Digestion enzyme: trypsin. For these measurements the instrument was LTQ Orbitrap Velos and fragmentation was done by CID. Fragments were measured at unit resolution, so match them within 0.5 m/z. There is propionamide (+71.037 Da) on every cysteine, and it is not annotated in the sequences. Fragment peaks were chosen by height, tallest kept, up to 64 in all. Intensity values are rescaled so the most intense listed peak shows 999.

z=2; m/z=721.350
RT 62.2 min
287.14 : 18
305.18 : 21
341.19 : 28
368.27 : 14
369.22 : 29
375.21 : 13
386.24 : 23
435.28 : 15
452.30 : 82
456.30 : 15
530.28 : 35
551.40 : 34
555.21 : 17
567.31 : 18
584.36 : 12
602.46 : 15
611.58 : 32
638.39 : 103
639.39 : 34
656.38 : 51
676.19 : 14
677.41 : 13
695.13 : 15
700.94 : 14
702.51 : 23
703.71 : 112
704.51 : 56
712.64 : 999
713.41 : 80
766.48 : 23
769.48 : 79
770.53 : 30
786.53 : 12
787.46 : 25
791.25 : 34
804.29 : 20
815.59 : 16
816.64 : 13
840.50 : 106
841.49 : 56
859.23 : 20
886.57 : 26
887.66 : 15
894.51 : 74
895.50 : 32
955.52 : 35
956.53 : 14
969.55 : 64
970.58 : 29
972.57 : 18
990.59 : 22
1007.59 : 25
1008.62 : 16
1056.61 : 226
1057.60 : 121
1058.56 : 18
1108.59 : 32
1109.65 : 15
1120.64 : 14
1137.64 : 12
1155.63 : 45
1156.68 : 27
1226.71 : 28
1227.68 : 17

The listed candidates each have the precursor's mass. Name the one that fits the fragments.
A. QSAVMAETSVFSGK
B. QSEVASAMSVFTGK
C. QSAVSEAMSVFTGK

Choose C, QSAVSEAMSVFTGK. Match counts for b and y ions: 5 for A, 11 for B and 16 for C.

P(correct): 99%
Ions assigned: y3 305.18, y4 452.30, y5 551.40, y6 638.39, y7 769.48, y8 840.50, y9 969.55, y10 1056.61, y11 1155.63, y12 1226.71, b4 386.24, b10 990.59, b4-NH3 369.22, b7-NH3 656.38, b8-NH3 787.46, prec-H2O^2 712.64, y6 iso1 639.39, y7 iso1 770.53, y8 iso1 841.49, y9 iso1 970.58, y10 iso1 1057.60, y11 iso1 1156.68, y12 iso1 1227.68